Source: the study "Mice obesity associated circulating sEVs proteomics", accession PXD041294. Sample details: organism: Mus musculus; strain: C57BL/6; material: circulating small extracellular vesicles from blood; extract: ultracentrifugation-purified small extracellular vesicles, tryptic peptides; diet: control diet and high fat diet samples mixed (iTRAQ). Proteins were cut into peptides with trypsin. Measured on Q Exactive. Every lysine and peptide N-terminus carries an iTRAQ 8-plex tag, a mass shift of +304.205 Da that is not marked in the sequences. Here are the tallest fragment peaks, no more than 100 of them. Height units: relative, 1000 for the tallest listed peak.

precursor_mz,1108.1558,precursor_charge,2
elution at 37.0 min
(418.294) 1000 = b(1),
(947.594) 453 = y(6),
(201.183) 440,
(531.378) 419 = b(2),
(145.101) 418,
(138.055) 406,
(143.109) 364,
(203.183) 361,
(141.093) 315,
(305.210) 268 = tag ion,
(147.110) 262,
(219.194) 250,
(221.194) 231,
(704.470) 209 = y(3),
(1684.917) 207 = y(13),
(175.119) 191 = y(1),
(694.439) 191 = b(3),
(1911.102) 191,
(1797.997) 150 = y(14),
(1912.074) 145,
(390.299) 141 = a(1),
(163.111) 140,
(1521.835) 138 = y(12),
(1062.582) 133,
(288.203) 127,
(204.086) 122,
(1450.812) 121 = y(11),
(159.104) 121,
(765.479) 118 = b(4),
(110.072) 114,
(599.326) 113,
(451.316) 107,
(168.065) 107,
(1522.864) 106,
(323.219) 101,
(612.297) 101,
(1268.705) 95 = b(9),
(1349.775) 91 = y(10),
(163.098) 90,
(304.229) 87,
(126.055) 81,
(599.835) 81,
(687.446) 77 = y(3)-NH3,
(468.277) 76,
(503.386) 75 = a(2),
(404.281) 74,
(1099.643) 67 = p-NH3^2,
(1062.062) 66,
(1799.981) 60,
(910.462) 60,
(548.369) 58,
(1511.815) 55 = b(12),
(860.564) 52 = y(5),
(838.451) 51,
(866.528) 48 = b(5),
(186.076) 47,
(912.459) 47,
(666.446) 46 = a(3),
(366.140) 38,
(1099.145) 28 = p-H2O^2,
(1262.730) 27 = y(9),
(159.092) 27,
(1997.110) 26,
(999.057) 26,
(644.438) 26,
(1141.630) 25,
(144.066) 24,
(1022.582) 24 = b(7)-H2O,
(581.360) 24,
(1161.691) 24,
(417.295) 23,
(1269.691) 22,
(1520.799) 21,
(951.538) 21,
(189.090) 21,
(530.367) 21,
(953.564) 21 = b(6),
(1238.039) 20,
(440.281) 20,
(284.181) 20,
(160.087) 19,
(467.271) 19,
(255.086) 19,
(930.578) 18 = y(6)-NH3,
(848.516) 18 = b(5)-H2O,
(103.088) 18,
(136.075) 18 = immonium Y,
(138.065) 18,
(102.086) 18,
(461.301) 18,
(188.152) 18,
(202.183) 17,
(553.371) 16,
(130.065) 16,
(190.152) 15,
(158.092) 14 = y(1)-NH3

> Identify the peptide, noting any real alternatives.
LIYATSSLDSGVPKR (0.90)

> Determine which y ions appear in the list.
y1, y3, y5, y6, y9, y10, y11, y12, y13 and y14.

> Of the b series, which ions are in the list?
b1, b2, b3, b4, b5, b6, b9 and b12.

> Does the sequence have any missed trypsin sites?
Yes, 1; the enzyme did not cut after K14.